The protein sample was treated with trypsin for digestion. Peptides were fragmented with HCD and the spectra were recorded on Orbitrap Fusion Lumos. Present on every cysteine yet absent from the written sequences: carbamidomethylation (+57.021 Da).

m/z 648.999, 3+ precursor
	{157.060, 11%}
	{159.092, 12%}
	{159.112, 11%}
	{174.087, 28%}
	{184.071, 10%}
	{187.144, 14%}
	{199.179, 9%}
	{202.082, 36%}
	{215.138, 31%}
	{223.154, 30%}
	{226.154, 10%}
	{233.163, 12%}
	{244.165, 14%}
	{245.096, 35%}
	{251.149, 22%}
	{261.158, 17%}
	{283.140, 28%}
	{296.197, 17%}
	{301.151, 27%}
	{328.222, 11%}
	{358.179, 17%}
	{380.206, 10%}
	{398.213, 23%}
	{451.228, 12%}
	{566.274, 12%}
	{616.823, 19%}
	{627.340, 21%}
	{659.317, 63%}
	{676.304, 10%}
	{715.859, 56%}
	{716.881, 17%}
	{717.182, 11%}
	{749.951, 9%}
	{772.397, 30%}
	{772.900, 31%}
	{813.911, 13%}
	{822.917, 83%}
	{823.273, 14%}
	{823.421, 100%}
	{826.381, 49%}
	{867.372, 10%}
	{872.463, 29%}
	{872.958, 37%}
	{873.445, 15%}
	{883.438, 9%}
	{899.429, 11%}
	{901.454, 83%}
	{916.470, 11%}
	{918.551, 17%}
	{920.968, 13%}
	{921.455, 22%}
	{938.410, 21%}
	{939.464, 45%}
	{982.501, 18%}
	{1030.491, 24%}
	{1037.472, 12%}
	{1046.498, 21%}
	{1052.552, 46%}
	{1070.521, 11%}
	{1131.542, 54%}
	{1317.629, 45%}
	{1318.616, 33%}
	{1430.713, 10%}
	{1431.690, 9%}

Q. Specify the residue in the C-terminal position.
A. K = lysine.

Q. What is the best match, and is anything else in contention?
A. NSVTLIWTEPKYDGGHK
Estimated probability: 0.99

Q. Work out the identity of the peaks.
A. imm W 159.092; a2+ 174.087; b2-H2O+ 184.071; int(TL-CO) 187.144; b2+ 202.082; int(TL) 215.138; int(PK) 226.154; b3-H2O+ 283.140; b3+ 301.151; int(TLI) 328.222; y4-H2O+ 380.206; y4+ 398.213; y8++ 451.228; y10++ 566.274; y11++ 659.317; y6+ 676.304; y12++ 715.859; b12++ 716.881; y13++ 772.397; y13++ M+1 772.900; y14-H2O++ 813.911; y14++ 822.917; y14++ M+1 823.421; y15++ 872.463; y15++ M+1 872.958; y8-H2O+ 883.438; y8+ 901.454; y9+ 1030.491; y10+ 1131.542; y11+ 1317.629; y12+ 1430.713

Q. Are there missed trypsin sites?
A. Yes: after K11 (1 in all).

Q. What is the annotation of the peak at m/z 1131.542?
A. The ion observed at m/z 1131.542 is y10+. It represents the last 10 residues (TEPKYDGGHK), charge 1+.